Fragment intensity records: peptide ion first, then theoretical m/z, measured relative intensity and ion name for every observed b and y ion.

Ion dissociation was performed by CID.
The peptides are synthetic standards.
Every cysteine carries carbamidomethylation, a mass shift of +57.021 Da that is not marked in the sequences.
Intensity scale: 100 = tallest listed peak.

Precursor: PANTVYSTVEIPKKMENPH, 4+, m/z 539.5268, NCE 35
156.077   4 "y_1"
169.097   3 "b_2"
253.130   6 "y_2"
283.140   9 "b_3"
314.131   4 "y_5 2+"
327.504   2 "y_8 3+"
365.199   5 "y_9 3+"
367.172   11 "y_3"
378.179   3 "y_6 2+"
384.188   19 "b_4"
408.213   14 "y_10 3+"
441.236   18 "y_11 3+"
442.226   4 "y_7 2+"
474.919   23 "y_12 3+"
483.256   39 "b_5"
490.753   29 "y_8 2+"
496.215   9 "y_4"
503.929   25 "y_13 3+"
510.284   3 "b_14 3+"
547.295   17 "y_9 2+"
553.964   4 "b_15 3+"
558.284   39 "y_14 3+"
591.306   7 "y_15 3+"
596.978   6 "b_16 3+"
611.816   100 "y_10 2+"
624.989   13 "y_16 3+"
627.255   6 "y_5"
634.992   6 "b_17 3+"
646.320   22 "b_6"
661.350   62 "y_11 2+"
663.003   25 "y_17 3+"
667.343   48 "b_18 3+"
686.682   11 "y_18 3+"
700.875   3 "b_13 2+"
711.874   55 "y_12 2+"
733.352   2 "b_7"
755.350   85 "y_6"
764.922   2 "b_14 2+"
834.399   4 "b_8"
836.922   88 "y_14 2+"
883.445   1 "y_7"
886.456   8 "y_15 2+"
936.980   2 "y_16 2+"
980.498   4 "y_8"
1062.510   2 "b_10"

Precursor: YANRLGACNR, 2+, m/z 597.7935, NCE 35
175.119   5 "y_1"
235.108   7 "b_2"
289.162   7 "y_2"
349.151   5 "b_3"
423.722   10 "y_7 2+"
449.193   12 "y_3"
480.743   12 "y_8 2+"
505.252   38 "b_4"
510.738   2 "b_9 2+"
516.262   10 "y_9 2+"
520.230   14 "y_4"
577.251   100 "y_5"
618.336   14 "b_5"
675.357   12 "b_6"
690.335   71 "y_6"
746.394   24 "b_7"
906.425   14 "b_8"
1020.468   29 "b_9"

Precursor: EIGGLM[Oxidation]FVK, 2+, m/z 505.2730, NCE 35
147.113   23 "y_1"
243.134   14 "b_2"
246.181   16 "y_2"
327.188   2 "y_5 2+"
355.699   4 "y_6 2+"
384.210   100 "y_7 2+"
393.250   46 "y_3"
440.752   6 "y_8 2+"
470.261   4 "b_5"
540.285   78 "y_4"
617.296   1 "b_6"
653.369   21 "y_5"
710.391   7 "y_6"
764.365   4 "b_7"
767.412   74 "y_7"
863.433   11 "b_8"
880.496   1 "y_8"

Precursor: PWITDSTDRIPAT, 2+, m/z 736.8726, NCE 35
284.139   18 "b_2"
288.155   25 "y_3"
397.223   8 "b_3"
401.239   4 "y_4"
498.271   3 "b_4"
536.757   7 "b_9 2+"
538.765   1 "y_10 2+"
557.341   8 "y_5"
593.299   16 "b_10 2+"
595.307   2 "y_11 2+"
613.298   15 "b_5"
641.825   15 "b_11 2+"
672.367   9 "y_6"
677.344   75 "b_12 2+"
688.346   4 "y_12 2+"
700.330   2 "b_6"
773.415   5 "y_7"
801.378   2 "b_7"
860.447   16 "y_8"
916.405   14 "b_8"
975.474   11 "y_9"
1072.506   9 "b_9"
1076.522   27 "y_10"
1185.590   100 "b_10"
1189.606   21 "y_11"

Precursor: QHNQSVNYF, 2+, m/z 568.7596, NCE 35
166.086   5 "y_1"
266.125   1 "b_2"
329.150   25 "y_2"
380.168   3 "b_3"
404.688   10 "b_7 2+"
443.193   24 "y_3"
486.220   100 "b_8 2+"
504.730   2 "y_8 2+"
508.226   6 "b_4"
542.261   9 "y_4"
595.258   4 "b_5"
629.293   4 "y_5"
694.327   42 "b_6"
808.370   29 "b_7"
871.394   1 "y_7"
971.433   13 "b_8"

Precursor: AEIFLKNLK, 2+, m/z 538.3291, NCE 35
201.087   22 "b_2"
260.197   4 "y_2"
308.213   1 "y_5 2+"
314.171   18 "b_3"
351.713   3 "b_6 2+"
374.240   15 "y_3"
381.747   17 "y_6 2+"
408.734   3 "b_7 2+"
438.289   100 "y_7 2+"
461.239   14 "b_4"
465.276   6 "b_8 2+"
502.335   38 "y_4"
502.811   14 "y_8 2+"
574.324   6 "b_5"
615.419   35 "y_5"
702.419   3 "b_6"
762.487   62 "y_6"
816.461   6 "b_7"
875.571   21 "y_7"
929.545   9 "b_8"

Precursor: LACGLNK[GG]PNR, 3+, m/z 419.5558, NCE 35
175.119   3 "y_1"
185.128   16 "b_2"
193.611   6 "y_3 2+"
289.162   3 "y_2"
314.680   11 "y_4 2+"
345.159   7 "b_3"
371.701   9 "y_5 2+"
386.215   66 "y_3"
402.181   6 "b_4"
428.243   2 "y_6 2+"
436.226   7 "b_7 2+"
456.754   15 "y_7 2+"
484.753   1 "b_8 2+"
515.265   7 "b_5"
536.769   100 "y_8 2+"
541.774   1 "b_9 2+"
572.288   39 "y_9 2+"
628.353   3 "y_4"
629.308   4 "b_6"
742.395   3 "y_5"
871.445   2 "b_7"